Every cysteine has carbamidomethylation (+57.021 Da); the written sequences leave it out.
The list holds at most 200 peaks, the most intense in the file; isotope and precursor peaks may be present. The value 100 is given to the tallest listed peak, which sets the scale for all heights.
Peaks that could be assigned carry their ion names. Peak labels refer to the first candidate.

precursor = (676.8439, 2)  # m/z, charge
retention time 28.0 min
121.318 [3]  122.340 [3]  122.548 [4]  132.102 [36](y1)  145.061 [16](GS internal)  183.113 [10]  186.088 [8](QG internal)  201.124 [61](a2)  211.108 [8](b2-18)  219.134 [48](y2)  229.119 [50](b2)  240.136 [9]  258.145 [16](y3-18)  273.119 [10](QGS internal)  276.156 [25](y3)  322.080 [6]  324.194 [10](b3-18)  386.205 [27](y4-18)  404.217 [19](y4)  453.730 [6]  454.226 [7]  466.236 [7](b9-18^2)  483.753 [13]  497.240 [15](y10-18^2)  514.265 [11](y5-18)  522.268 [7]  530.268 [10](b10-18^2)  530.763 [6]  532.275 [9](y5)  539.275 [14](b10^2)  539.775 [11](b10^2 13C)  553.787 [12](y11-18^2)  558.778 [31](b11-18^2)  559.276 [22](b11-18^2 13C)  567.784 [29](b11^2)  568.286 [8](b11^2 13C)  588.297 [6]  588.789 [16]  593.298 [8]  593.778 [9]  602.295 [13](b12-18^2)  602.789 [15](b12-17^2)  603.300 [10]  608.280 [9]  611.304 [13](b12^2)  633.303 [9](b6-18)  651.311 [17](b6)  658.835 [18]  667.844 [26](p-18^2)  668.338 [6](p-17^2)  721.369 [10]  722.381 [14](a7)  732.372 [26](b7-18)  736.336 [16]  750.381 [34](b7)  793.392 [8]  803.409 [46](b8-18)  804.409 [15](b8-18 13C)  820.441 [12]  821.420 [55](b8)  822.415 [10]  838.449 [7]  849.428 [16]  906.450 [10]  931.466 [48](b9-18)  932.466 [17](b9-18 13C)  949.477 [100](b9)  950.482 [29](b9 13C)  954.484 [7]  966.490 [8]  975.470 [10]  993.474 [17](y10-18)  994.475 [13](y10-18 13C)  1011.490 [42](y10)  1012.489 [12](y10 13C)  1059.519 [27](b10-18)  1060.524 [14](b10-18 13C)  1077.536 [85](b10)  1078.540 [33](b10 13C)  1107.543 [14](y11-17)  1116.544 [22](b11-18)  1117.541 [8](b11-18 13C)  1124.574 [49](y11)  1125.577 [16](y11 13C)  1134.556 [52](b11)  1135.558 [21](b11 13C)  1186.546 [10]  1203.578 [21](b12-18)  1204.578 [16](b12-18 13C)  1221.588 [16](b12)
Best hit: EVLGDHVAQQGSL (0.99)
Molecular formula: C57H93N17O21 | Precursor error: +0.0 ppm | Intensity explained: 84% | Bonds covered: 9 of 12 | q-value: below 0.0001 | Protein match: Alanine--tRNA ligase (alaS, A0A0D8FXD1) | Neutral mass: 1351.673 Da | Cleavage: one end was not made by the enzyme

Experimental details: The sample was sourced from Ferrimicrobium acidiphilum DSM 19497. Experimental condition: strain: DSM 19497; material: cells. Enzyme used for proteolysis: trypsin. Run on Orbitrap Fusion, fragmented with HCD.